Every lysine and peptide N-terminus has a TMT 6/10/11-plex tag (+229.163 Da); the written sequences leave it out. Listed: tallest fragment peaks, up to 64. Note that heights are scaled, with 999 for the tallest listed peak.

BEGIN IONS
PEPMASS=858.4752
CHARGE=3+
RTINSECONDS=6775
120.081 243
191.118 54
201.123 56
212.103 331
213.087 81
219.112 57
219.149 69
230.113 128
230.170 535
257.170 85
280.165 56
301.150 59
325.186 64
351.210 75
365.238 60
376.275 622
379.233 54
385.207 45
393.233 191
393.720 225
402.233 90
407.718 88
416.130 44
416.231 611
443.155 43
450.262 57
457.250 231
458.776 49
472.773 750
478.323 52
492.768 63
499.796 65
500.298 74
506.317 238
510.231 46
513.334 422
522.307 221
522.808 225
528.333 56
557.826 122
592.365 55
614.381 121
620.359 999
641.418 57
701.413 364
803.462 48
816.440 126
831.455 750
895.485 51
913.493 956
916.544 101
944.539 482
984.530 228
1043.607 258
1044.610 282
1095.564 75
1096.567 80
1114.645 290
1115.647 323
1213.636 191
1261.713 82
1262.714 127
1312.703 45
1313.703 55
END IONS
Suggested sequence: YINPNLVAFVTQAPDSTHK (prob. 99%)
Mods: only the fixed ones
Intensity explained: 76%
Measured neutral mass: 2572.404 Da
Peaks accounted for:
mz,ion
376.275,y1+
513.334,y2+
257.170,y2++
614.381,y3+
701.413,y4+
351.210,y4++
816.440,y5+
913.493,y6+
457.250,y6++
984.530,y7+
492.768,y7++
1213.636,y9+
1312.703,y10+
393.233,b1+
506.317,b2+
620.359,b3+
831.455,b5+
944.539,b6+
1043.607,b7+
1114.645,b8+
1261.713,b9+
895.485,y6-H2O+
1095.564,y8-NH3+
365.238,a1+
478.323,a2+
592.365,a3+
803.462,a5+
916.544,a6+
191.118,internal AF-CO
201.123,internal VT
212.103,internal NP
213.087,internal PD
219.112,internal AF
230.113,internal TQ
301.150,internal TQA
325.186,internal INP
120.081,imm. F
230.170,whole tag
1044.610,b7+ isotope
1096.567,y8-NH3+ isotope
1115.647,b8+ isotope
1262.714,b9+ isotope
1313.703,y10+ isotope

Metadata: Origin (species): Drosophila melanogaster. Protease: trypsin. Fragmentation by HCD; spectra measured on Orbitrap Fusion.